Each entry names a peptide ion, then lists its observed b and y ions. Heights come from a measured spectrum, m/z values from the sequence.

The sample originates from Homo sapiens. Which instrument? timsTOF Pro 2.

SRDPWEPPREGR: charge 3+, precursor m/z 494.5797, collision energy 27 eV
232.140 34 y2
356.198 100 y6²⁺
359.167 47 b3
361.183 25 y3
456.220 23 b4
483.227 12 b8²⁺
561.278 43 b9²⁺
562.286 53 y9²⁺
614.337 11 y5
619.799 37 y10²⁺
625.799 50 b10²⁺
642.299 5 b5
654.310 34 b11²⁺
711.390 36 y6
771.342 25 b6
1026.512 27 y8

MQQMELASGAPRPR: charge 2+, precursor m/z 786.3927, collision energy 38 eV
388.165 100 b3
525.326 67 y4
596.363 52 y5
648.248 77 b5
740.416 60 y7
811.453 34 y8
832.369 14 b7
924.537 33 y9
1053.580 30 y10
1184.620 56 y11

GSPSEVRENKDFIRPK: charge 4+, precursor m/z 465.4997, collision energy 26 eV
257.179 77 y4²⁺
329.146 51 b4
330.713 85 y5²⁺
400.267 45 y3
513.351 58 y4
660.419 84 y5
701.402 43 y11²⁺
765.923 18 y12²⁺
775.446 45 y6
809.439 100 y13²⁺
903.541 32 y7

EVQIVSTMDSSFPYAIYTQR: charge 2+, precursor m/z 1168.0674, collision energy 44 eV
303.178 100 y2
357.177 58 b3
404.225 52 y3
470.261 51 b4
567.289 66 y4
569.329 91 b5
656.361 100 b6
680.373 61 y5
751.410 62 y6
757.409 95 b7
1011.526 68 y8
1090.509 56 b10
1158.594 44 y9
1245.626 90 y10
1324.609 72 b12

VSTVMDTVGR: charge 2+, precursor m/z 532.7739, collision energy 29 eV
232.140 17 y2
288.155 15 b3
331.209 19 y3
387.224 16 b4
432.257 16 y4
547.283 37 y5
633.291 15 b6
678.324 100 y6
777.392 66 y7
833.407 7 b8
878.440 64 y8
965.472 70 y9

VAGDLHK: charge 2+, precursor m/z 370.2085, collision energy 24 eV
284.172 27 y2
397.256 22 y3
512.283 18 y4
569.304 53 y5
640.341 100 y6

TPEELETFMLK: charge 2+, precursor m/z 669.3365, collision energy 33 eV
260.197 74 y2
328.150 58 b3
391.237 55 y3
457.193 100 b4
538.306 25 y4
570.277 75 b5
639.353 62 y5
699.320 47 b6
768.396 87 y6
800.367 36 b7
881.480 68 y7
947.436 61 b8
1010.523 91 y8
1078.476 68 b9
1139.565 45 y9
1191.560 26 b10
1236.618 45 y10